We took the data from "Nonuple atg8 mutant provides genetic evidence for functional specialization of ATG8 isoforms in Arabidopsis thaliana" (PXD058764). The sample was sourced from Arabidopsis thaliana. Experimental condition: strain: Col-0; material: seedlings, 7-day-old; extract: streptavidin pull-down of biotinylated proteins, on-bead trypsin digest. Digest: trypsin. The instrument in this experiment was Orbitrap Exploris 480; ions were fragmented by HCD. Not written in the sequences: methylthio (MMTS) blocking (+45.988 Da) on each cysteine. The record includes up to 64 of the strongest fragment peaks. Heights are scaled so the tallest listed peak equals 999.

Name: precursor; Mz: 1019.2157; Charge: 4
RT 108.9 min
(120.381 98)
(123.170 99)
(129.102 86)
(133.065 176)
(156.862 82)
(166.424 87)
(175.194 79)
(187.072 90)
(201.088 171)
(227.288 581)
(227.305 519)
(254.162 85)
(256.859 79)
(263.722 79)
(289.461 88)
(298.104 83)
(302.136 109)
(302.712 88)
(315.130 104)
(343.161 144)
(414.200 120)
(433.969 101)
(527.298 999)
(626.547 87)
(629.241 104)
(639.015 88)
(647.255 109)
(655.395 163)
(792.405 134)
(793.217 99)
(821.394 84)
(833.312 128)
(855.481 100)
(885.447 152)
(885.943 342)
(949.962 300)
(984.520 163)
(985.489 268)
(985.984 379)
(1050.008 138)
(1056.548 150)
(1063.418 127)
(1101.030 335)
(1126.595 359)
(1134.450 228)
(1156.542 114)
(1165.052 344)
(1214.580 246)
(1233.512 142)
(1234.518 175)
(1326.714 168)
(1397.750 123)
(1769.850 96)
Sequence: AEESTEGETEAVVENAVETEAEGEGEATVAAEEAKPPWK
P(correct): 99%
Other possibilities: -
Mass error: -1.5 ppm; Cleavages seen: 20 of 38; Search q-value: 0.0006; Measured neutral mass: 4072.834 Da; Order not fixed by the main ion series: A1-E2, E3-E6, G7-E8, T9-E10, V13-A16, E18-T19, G23-E24, G25-E26, T28-V29, E33-A34, P36-K39
Assigned peaks:
ion	m/z
y(1)-H2O+	129.102
internal EG	187.072
b(2)+	201.088
a(3)+	302.136
internal ENA	315.130
internal VEN	343.161
internal VENA	414.200
y(4)+	527.298
b(6)-H2O+	629.241
b(6)+	647.255
y(5)+	655.395
y(15)++	792.405
b(8)+	833.312
y(7)+	855.481
y(17)++	885.447
y(18)++	949.962
y(8)+	984.520
y(19)++	985.489
y(19)++ iso1	985.984
y(20)++	1050.008
b(10)+	1063.418
y(10)+	1126.595
b(11)+	1134.450
y(22)-NH3++	1156.542
y(22)++	1165.052
y(23)++	1214.580
b(12)+	1233.512
b(12)+ iso1	1234.518
y(12)+	1326.714
y(13)+	1397.750
y(17)+	1769.850